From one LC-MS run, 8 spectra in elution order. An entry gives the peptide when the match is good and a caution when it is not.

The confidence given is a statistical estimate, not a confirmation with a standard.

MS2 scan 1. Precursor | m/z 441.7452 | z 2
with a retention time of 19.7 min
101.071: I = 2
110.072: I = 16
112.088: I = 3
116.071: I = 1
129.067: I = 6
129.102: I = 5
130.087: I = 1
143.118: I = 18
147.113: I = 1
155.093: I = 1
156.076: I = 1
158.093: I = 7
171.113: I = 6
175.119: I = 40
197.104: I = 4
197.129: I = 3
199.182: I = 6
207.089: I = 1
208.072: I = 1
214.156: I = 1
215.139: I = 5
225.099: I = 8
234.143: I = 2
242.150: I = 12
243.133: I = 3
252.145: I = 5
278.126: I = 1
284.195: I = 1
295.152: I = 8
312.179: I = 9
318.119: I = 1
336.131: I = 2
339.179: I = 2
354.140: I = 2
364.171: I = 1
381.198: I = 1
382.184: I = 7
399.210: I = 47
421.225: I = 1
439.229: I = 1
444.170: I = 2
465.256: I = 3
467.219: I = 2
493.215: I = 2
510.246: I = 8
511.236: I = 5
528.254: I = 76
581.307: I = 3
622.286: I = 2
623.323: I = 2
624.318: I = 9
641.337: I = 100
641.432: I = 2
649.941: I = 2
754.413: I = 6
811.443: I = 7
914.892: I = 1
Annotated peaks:
* 147.113 = y1 +K
* 528.254 = y4 +SYM
* 641.337 = y5 +I
* 754.413 = y6 +I
* 242.150 = b2 +QI
* 129.102 = y1-H2O
* 130.087 = y1-NH3
* 510.246 = y4-H2O
* 623.323 = y5-H2O
* 624.318 = y5-NH3
* 101.071 = a1
* 214.156 = a2
Best candidate: QIISYMK (uncertain, 40%)

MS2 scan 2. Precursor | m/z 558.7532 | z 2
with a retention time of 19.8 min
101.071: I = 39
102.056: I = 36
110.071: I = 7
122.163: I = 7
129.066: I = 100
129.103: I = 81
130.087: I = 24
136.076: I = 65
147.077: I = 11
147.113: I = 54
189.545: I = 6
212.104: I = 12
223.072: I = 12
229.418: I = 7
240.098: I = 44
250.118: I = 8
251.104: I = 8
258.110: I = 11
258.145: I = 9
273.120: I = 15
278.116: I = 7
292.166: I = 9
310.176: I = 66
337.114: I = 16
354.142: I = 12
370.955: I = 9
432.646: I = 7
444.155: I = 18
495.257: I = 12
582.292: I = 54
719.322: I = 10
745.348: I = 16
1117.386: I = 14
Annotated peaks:
* 147.113 = y1 +K
* 310.176 = y2 +Y
* 495.257 = y4 +GQ
* 582.292 = y5 +S
* 745.348 = y6 +Y
* 258.110 = b2 +EQ
* 129.103 = y1-H2O
* 130.087 = y1-NH3
* 292.166 = y2-H2O
* 240.098 = b2-H2O
* 354.142 = b3-H2O
* 102.056 = a1
* 250.118 = int NY-CO
* 251.104 = int YS
* 273.120 = int SGQ
* 278.116 = int NY
* 101.071 = imm. Q
* 136.076 = imm. Y
Best candidate: EQNYSGQYK (secure, 99%)

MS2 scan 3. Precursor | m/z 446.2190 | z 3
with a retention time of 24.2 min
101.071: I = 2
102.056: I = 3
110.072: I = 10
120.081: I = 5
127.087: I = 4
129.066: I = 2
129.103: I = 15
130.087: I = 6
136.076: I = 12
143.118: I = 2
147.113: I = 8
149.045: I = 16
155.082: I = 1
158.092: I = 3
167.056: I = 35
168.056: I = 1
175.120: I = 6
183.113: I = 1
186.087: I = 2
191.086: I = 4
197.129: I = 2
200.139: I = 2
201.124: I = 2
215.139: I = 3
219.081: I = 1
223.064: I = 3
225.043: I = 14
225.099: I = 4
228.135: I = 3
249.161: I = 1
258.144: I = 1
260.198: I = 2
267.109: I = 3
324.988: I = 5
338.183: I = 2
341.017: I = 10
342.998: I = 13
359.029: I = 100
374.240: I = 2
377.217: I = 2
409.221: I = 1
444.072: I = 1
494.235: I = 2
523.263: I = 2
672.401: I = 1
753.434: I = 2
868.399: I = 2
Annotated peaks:
* 175.120 = y1 +R
* 409.221 = y3 +AY
* 523.263 = y4 +N
* 201.124 = b2 +IS
* 338.183 = b3 +H
* 158.092 = y1-NH3
* 868.399 = y7-NH3
* 183.113 = b2-H2O
* 101.071 = imm. Q
* 110.072 = imm. H
* 120.081 = imm. F
* 136.076 = imm. Y
Best candidate: ISHNFSQNAYR (favoured, 75%)

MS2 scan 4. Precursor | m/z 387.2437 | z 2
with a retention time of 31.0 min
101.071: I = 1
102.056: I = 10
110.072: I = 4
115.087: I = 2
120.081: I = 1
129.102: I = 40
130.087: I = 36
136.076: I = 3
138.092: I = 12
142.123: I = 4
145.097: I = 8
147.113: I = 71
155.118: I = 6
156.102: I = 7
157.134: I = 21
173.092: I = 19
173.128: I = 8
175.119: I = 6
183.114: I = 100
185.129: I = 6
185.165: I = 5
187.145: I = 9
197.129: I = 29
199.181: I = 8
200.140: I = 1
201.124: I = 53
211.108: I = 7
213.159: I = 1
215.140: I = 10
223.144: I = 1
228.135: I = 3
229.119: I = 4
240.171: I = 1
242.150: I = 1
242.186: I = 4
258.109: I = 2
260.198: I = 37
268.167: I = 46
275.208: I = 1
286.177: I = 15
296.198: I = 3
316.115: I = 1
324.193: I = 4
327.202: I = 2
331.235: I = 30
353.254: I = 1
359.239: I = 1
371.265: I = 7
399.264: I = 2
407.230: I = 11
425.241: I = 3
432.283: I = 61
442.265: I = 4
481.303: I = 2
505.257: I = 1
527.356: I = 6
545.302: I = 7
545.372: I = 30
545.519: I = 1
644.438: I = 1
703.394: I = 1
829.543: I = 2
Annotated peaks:
* 147.113 = y1 +K
* 260.198 = y2 +I
* 331.235 = y3 +A
* 432.283 = y4 +T
* 545.372 = y5 +L
* 644.438 = y6 +V
* 229.119 = b2 +EV
* 129.102 = y1-H2O
* 130.087 = y1-NH3
* 242.186 = y2-H2O
* 527.356 = y5-H2O
* 211.108 = b2-H2O
* 324.193 = b3-H2O
* 425.241 = b4-H2O
* 102.056 = a1
* 201.124 = a2
* 145.097 = int TA-CO
* 157.134 = int AI-CO
* 173.092 = int TA
* 185.129 = int AI
* 185.165 = int VL-CO
* 187.145 = int LT-CO
* 197.129 = int LT-H2O
* 213.159 = int VL
* 215.140 = int LT
* 268.167 = int LTA-H2O
* 286.177 = int LTA
* 399.264 = int LTAI
Best candidate: EVLTAIK (secure, 98%)

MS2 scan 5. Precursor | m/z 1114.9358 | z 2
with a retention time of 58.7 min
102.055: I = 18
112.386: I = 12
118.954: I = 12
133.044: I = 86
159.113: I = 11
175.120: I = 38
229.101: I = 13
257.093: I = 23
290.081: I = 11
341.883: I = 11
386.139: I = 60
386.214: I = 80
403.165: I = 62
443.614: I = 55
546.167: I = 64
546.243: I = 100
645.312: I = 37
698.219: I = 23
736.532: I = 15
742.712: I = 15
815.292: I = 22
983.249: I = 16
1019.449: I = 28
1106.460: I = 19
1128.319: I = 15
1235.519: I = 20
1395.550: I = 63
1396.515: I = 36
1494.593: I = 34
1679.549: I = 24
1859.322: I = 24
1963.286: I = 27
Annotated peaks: -
Best candidate: none found

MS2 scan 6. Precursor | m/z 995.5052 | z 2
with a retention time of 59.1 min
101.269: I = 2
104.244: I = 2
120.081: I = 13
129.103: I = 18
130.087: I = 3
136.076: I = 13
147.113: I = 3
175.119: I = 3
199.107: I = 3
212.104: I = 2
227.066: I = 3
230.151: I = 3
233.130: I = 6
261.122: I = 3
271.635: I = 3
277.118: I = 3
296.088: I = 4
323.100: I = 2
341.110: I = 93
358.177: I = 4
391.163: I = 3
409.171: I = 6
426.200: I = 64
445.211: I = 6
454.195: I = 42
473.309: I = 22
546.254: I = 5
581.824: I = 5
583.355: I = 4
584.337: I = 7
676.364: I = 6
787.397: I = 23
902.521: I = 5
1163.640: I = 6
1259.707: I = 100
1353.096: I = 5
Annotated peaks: -
Best candidate: no peptide assigned

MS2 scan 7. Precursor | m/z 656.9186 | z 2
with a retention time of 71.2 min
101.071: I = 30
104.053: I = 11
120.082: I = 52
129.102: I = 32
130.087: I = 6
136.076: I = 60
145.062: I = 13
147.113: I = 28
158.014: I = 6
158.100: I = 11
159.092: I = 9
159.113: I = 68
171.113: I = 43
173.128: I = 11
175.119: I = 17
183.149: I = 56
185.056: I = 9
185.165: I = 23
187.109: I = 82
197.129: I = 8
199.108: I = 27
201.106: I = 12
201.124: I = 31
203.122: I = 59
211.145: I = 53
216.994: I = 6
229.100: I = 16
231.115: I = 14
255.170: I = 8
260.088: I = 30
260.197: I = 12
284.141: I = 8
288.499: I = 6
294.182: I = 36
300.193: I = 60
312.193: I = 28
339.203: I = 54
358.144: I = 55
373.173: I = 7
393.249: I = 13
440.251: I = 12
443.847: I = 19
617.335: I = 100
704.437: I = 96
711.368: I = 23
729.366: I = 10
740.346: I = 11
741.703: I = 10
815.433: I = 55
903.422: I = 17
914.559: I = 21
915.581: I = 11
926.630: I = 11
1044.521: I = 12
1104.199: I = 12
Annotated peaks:
* 147.113 = y1 +K
* 294.182 = y2 +F
* 393.249 = y3 +V
* 704.437 = y6 +PLT
* 914.559 = y8 +PI
* 187.109 = b2 +SV
* 300.193 = b3 +I
* 129.102 = y1-H2O
* 130.087 = y1-NH3
* 159.113 = a2
* 312.193 = int PLT
* 120.082 = imm. F
Best candidate: SVIVPIPLTVFK (probable, 95%)

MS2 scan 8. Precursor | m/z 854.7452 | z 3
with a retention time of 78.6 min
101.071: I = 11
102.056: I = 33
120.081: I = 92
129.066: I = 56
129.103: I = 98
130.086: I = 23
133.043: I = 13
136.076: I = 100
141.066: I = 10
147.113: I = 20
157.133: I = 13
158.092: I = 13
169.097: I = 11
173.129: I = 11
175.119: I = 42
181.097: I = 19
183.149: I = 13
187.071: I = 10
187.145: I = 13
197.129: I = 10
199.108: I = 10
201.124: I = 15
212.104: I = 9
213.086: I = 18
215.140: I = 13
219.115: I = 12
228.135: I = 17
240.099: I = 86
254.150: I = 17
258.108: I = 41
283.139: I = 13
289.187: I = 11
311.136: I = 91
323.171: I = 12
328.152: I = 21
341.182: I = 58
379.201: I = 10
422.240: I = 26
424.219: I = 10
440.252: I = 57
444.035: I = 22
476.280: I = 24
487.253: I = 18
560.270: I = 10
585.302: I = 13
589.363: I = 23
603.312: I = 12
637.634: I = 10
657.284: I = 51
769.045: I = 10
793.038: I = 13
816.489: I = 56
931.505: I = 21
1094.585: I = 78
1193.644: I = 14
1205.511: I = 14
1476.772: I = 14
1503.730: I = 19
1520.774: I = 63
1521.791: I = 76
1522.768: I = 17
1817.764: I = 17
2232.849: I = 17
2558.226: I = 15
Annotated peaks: -
Best candidate: none found

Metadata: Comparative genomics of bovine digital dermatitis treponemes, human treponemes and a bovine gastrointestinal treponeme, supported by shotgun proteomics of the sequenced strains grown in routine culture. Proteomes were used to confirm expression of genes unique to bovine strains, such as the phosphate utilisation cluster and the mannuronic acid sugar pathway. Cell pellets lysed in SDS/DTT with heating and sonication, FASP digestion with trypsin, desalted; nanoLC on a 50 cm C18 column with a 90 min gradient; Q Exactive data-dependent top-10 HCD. Conditions of this sample: material: cell pellet. The peptides result from digestion with trypsin. Mass spectrometer: Q Exactive.